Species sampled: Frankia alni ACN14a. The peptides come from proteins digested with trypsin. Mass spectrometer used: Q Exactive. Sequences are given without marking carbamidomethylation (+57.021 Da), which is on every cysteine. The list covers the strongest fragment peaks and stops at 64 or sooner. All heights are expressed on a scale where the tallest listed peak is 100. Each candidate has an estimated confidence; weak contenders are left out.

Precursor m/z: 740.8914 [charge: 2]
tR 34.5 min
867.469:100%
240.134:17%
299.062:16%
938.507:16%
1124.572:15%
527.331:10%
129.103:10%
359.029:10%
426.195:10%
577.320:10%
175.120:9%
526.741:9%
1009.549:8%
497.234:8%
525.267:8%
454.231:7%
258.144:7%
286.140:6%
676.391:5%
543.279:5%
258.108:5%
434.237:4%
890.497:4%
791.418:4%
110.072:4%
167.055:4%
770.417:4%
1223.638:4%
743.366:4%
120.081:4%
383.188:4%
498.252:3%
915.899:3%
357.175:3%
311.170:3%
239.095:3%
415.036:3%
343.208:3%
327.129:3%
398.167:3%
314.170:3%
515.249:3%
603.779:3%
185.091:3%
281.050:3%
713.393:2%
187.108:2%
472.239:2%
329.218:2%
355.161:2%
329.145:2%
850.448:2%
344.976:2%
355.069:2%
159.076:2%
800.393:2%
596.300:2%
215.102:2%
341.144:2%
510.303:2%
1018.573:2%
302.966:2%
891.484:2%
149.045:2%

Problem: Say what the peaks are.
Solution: 175.120 [y1], 527.331 [y5], 713.393 [y7], 770.417 [y8], 867.469 [y9], 434.237 [y9²⁺], 938.507 [y10], 1009.549 [y11], 1124.572 [y12], 1223.638 [y13], 159.076 [b2], 258.144 [b3], 472.239 [b5], 543.279 [b6], 510.303 [y5-NH3], 850.448 [y9-NH3], 240.134 [b3-H2O], 454.231 [b5-H2O], 525.267 [b6-H2O], 596.300 [b7-H2O], 187.108 [SV internal], 215.102 [VD internal], 258.108 [DAA internal], 286.140 [VDA internal], 314.170 [VVD internal], 341.144 [PGGE internal], 355.161 [DAAP internal], 357.175 [VDAA internal]

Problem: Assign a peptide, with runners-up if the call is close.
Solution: ASVVDAAPGGEPAAIR (very high)